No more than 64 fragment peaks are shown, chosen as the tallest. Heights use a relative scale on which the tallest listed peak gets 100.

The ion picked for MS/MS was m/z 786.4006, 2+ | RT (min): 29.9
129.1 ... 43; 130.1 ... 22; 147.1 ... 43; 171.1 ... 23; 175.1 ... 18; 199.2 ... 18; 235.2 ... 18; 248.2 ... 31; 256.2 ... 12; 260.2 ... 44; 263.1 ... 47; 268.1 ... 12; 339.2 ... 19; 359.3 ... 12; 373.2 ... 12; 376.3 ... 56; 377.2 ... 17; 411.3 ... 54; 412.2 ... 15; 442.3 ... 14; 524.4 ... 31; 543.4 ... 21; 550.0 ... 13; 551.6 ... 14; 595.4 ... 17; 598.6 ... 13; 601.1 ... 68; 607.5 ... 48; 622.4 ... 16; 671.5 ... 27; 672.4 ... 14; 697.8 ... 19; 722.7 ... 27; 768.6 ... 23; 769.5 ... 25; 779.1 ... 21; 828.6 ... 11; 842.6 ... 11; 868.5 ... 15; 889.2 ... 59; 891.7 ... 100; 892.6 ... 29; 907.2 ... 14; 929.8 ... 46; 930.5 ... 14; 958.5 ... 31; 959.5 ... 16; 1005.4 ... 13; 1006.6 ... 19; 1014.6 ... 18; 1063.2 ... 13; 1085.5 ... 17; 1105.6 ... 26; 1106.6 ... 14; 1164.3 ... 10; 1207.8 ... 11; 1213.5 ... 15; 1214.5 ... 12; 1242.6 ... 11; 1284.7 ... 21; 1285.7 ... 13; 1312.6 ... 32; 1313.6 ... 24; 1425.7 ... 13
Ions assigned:
mz,ion
129.1,b2+ or y1-H2O+
147.1,y1+
260.2,y2+
359.3,y3+
543.4,b11++
601.1,y10++
607.5,b12++
672.4,y6+
828.6,y7+
1014.6,y9+
1085.5,b11+
1213.5,b12+
1214.5,b12+ isotope
1284.7,a13+
1312.6,b13+
1313.6,b13+ isotope
1425.7,b14+
Likeliest peptide: GAAGDWGERANQVLK
How sure: almost certain
Modifications: none; Calculated monoisotopic mass: 1570.7852 Da; Cleavages seen: 8 of 14; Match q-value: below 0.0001; Species: Mus musculus

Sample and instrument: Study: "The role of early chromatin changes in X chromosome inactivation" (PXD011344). The sample derives from Mus musculus. Sample conditions: strain: TX1072 female embryonic stem cell line or derived clone; material: embryonic stem cell nuclear extract; extract: anti-FLAG immunoprecipitation, on-bead digest. The proteins underwent trypsin digestion. The instrument in this experiment was Orbitrap Fusion; ions were fragmented by HCD. Fragment m/z values are accurate only to about 0.5.